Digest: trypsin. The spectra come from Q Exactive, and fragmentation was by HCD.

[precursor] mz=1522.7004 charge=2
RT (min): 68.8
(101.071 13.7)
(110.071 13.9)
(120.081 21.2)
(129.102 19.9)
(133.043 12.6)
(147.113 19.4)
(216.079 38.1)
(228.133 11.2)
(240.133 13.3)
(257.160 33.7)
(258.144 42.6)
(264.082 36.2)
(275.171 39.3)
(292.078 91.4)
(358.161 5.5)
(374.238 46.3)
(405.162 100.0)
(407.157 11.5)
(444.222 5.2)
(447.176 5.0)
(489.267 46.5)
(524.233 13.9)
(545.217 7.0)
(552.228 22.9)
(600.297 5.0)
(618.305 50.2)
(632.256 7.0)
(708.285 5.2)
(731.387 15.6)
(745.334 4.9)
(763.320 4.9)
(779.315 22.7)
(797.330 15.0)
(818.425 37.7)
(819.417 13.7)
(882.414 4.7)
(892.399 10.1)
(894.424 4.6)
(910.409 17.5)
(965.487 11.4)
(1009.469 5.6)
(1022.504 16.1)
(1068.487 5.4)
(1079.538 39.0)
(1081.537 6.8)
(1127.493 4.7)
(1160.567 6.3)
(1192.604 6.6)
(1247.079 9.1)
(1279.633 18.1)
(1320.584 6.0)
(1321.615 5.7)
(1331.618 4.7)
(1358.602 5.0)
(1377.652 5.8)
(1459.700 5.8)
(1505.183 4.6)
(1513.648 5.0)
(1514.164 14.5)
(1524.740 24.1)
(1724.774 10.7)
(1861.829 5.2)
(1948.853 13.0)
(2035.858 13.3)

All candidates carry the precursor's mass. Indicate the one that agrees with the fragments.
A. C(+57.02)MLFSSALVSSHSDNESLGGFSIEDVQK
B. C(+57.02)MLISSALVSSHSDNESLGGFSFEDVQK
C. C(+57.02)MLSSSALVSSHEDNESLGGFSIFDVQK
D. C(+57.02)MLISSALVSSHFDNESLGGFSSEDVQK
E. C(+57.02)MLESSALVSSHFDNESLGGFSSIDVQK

A, namely C(+57.02)MLFSSALVSSHSDNESLGGFSIEDVQK. For the b and y ions, the match counts are 23 for A, 7 for B, 6 for C, 7 for D and 8 for E.

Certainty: 99%
Fragment annotation:
mz,ion
101.071,imm. Q
110.071,imm. H
120.081,imm. F
129.102,y_1-H2O
133.043,a_1
147.113,y_1
228.133,internal VQ
257.160,y_2-H2O
258.144,y_2-NH3
264.082,a_2
275.171,y_2
292.078,b_2
358.161,internal IED
374.238,y_3
405.162,b_3
489.267,y_4
524.233,a_4
552.228,b_4
600.297,y_5-H2O
618.305,y_5
708.285,b_6-H2O
731.387,y_6
779.315,b_7-H2O
797.330,b_7
818.425,y_7
882.414,a_8
892.399,b_8-H2O
910.409,b_8
965.487,y_8
1009.469,b_9
1022.504,y_9
1079.538,y_10
1192.604,y_11
1247.079,y_24(2+)
1279.633,y_12
1320.584,b_12
1514.164,parent-NH3(2+)
1724.774,y_16
1861.829,y_17
1948.853,y_18